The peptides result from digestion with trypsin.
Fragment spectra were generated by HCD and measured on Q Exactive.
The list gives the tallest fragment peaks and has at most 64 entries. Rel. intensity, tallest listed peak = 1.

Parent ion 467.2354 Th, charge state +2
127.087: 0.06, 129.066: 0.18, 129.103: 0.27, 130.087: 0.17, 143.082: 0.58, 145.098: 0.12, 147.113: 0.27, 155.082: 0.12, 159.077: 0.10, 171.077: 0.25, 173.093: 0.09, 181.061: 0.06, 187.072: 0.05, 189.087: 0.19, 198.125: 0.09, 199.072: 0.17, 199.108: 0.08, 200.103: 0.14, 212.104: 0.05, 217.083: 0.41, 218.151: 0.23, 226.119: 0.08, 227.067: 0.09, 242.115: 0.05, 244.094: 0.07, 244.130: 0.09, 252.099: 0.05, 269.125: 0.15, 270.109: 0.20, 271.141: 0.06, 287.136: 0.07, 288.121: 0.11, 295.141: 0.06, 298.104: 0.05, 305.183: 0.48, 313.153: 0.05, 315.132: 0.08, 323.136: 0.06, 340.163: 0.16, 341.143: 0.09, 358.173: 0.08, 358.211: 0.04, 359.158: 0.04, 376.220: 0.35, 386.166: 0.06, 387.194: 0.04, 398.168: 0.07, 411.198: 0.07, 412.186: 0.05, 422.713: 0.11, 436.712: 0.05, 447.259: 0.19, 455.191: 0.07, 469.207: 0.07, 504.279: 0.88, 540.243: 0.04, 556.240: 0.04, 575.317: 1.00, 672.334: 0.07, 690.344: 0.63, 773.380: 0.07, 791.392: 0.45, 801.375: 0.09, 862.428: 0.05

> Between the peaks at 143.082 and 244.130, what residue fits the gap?
A difference of 101.048 is observed; it matches threonine (T), residue mass 101.048.

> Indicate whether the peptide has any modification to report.
None to report.

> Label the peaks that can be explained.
{"AG internal": 129.066, "y1-H2O": 129.103, "y1-NH3": 130.087, "b2": 143.082, "AT-CO internal": 145.098, "y1": 147.113, "AT-H2O internal": 155.082, "AS internal": 159.077, "AT internal": 173.093, "DA internal": 187.072, "TD-CO internal": 189.087, "TD-H2O internal": 199.072, "AGA internal": 200.103, "TD internal": 217.083, "y2": 218.151, "b3-H2O": 226.119, "DAG internal": 244.094, "b3": 244.130, "ATD-H2O internal": 270.109, "AGAA internal": 271.141, "GAAS internal": 287.136, "ATD internal": 288.121, "y3": 305.183, "DAGA internal": 315.132, "b4-H2O": 341.143, "y4-H2O": 358.211, "b4": 359.158, "y4": 376.220, "y9-H2O++": 387.194, "b5-H2O": 412.186, "y10-H2O++": 422.713, "y5": 447.259, "b6-H2O": 469.207, "y6": 504.279, "b7-H2O": 540.243, "y7": 575.317, "y8-H2O": 672.334, "y8": 690.344, "y9-H2O": 773.380, "y9": 791.392, "y10": 862.428}

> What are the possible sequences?
AATDAGAASAK (0.99)